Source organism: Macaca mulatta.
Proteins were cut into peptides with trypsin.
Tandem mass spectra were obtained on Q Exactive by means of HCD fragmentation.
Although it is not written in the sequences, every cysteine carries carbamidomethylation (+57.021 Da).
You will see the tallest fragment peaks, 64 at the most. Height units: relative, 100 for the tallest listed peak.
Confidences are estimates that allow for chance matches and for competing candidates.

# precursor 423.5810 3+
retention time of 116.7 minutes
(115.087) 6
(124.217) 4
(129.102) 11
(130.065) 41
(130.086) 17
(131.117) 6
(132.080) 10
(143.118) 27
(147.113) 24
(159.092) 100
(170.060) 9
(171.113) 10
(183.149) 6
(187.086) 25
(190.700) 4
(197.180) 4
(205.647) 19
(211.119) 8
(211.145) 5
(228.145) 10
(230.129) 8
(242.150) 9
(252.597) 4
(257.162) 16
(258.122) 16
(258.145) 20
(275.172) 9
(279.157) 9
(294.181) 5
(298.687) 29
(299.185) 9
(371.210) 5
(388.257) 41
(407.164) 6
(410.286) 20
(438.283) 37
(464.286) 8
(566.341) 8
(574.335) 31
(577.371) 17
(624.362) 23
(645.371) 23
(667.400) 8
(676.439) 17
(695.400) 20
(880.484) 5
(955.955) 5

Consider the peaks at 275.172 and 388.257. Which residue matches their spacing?
Gap: 113.085 | Match: leucine or isoleucine (L/I) | Residue mass: 113.084

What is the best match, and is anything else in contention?
ARPLWAWLQK
How sure: 99%
Other contenders: nothing close

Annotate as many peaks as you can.
129.102: y1-H2O; 130.086: y1-NH3; 147.113: y1; 159.092: imm W; 183.149: internal PL-CO; 211.119: b2-NH3; 211.145: internal PL; 228.145: b2; 230.129: internal WA-CO; 242.150: internal LQ; 257.162: y2-H2O; 258.122: internal WA; 258.145: y2-NH3; 275.172: y2; 279.157: y4-NH3++; 371.210: internal LWA; 388.257: y3; 410.286: a4; 438.283: b4; 574.335: y4; 624.362: b5; 645.371: y5; 667.400: a6; 695.400: b6

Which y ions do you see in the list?
y1, y2, y3, y4 and y5.